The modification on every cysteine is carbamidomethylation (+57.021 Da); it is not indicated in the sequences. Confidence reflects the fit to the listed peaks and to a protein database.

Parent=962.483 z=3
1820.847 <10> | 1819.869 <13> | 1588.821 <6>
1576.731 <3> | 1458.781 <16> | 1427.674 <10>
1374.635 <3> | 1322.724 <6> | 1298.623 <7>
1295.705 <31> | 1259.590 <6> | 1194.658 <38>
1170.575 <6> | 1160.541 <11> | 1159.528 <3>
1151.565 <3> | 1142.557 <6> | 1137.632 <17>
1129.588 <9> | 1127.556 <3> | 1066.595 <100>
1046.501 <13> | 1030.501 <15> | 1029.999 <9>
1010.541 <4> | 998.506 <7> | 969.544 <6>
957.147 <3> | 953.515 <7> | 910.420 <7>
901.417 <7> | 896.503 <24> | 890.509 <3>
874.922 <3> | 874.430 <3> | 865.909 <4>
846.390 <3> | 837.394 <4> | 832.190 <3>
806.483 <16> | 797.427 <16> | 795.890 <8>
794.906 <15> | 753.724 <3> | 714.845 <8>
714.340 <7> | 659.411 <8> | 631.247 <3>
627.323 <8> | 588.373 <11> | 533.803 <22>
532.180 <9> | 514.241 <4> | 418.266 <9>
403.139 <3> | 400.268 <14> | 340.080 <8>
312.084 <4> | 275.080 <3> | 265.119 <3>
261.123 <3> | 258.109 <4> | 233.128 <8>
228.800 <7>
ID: GQDGRIGIVGGCQEYTGAPYFAGISALK (firm, 99%)
Formula: C127H197N35O40S
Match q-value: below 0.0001
Protein match: ATP-dependent (S)-NAD(P)H-hydrate dehydratase (Naxd, Q9CZ42)
Position in protein: 67-94
Order taken from the database: G1-R5, G7-I8, G23-I24, S25-K28
Assigned peaks: 1066.595 = y10, 1194.658 = y12, 1295.705 = y13, 896.503 = b9, 533.803 = y10++, 1137.632 = y11, 806.483 = y8, 1458.781 = y14, 797.427 = b8, 1819.869 = b18, 588.373 = y6, 1427.674 = b14, 418.266 = y4, 233.128 = int PY-CO, 659.411 = y7, 627.323 = b6, 714.845 = b14++ isotope, 901.417 = b18-H2O++, 714.340 = b14++, 953.515 = b10, 1298.623 = b13, 910.420 = b18++, 969.544 = y9, 1170.575 = b12, 1010.541 = b11, 258.109 = int QE, 514.241 = b5, 837.394 = b16-H2O++, 865.909 = b17-H2O++, 403.139 = int GGCQ, 261.123 = int PY, 846.390 = b16++, 275.080 = int GGC, 265.119 = int YT

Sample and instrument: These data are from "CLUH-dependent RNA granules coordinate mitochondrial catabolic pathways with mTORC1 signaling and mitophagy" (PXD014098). The material is from Mus musculus. Sample details: material: primary hepatocytes; genotype: liver-specific Cluh knockout. The digestion used trypsin. MS2 spectra: HCD, acquired on Q Exactive.